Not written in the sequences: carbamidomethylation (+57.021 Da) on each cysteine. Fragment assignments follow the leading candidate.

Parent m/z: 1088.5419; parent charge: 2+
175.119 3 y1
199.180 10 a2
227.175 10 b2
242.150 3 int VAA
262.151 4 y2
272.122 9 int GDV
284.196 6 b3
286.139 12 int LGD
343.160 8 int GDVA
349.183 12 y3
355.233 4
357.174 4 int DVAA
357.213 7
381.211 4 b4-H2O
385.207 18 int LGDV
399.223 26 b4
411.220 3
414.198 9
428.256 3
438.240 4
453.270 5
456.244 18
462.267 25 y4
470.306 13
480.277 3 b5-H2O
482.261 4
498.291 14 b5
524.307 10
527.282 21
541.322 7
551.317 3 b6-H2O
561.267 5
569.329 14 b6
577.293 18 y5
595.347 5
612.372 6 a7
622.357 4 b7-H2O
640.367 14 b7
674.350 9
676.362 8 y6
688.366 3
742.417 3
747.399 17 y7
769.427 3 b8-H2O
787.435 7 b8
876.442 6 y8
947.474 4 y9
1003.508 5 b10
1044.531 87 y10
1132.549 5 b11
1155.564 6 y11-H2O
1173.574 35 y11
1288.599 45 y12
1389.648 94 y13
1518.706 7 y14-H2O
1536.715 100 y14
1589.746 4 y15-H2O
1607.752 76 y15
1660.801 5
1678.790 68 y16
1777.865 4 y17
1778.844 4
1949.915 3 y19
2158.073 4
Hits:
#1 LLGDVAAFTDEPAEAVDLSSR (0.99)
Modified residues: none
Molecular formula: C94H150N24O35
Share of listed intensity explained: 85%
Bond coverage: 19 of 20
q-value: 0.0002
Measured neutral mass: 2175.069 Da

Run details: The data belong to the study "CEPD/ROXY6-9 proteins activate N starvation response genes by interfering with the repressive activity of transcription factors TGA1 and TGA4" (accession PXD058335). The sample was taken from Arabidopsis thaliana. The sample: strain: Col-0; material: root; treatment: biotin 150 µM, 1 h; extract: streptavidin pull-down of biotinylated proteins. Proteolysis: trypsin. MS/MS acquired on Q Exactive HF. Fragment m/z values are singly charged equivalents where a charge could be assigned, and as recorded otherwise.